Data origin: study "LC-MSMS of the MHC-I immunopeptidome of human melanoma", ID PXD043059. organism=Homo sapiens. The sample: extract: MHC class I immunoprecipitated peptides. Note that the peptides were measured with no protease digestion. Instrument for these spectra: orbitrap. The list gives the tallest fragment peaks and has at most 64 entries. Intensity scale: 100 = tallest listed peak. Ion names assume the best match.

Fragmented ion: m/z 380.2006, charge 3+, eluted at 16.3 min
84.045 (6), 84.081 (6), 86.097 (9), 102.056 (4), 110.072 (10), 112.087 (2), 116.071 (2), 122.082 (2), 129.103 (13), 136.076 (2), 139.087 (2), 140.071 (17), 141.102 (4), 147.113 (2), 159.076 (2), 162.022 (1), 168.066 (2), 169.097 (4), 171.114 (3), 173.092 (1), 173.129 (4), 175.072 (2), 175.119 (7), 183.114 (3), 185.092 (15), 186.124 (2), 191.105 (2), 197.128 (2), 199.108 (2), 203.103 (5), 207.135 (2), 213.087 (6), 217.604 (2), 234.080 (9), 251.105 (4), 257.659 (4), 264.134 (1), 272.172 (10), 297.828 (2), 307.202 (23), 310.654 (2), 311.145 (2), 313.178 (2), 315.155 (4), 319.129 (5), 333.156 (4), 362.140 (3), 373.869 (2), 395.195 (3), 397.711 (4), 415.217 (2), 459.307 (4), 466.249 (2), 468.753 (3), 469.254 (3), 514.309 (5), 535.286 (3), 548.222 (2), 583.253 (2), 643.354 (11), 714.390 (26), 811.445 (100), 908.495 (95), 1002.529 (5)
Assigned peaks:
y1: 175.119
y2: 272.172
y4: 514.309
y4^2: 257.659
y5: 643.354
y6: 714.390
y7: 811.445
y8: 908.495
y5-H2O^2: 313.178
y7-NH3^2: 397.711
b2-H2O: 213.087
a1: 102.056
a2: 203.103
internal PA-CO: 141.102
internal PA: 169.097
internal TP-CO: 171.114
internal TP: 199.108
internal PPAE: 395.195
immonium E-H2O: 84.045
immonium K-NH3: 84.081
immonium R-NH3: 112.087
Sequence: ETPPAENKPR
How sure: 0.99
Molecular formula: C48H79N15O17
Calculated monoisotopic mass: 1137.5778 Da
Precursor error: +1.9 ppm
Explained intensity: 63%
Bonds covered: 7 of 9
Protein's organism: Homo sapiens
Observed mass: 1137.580 Da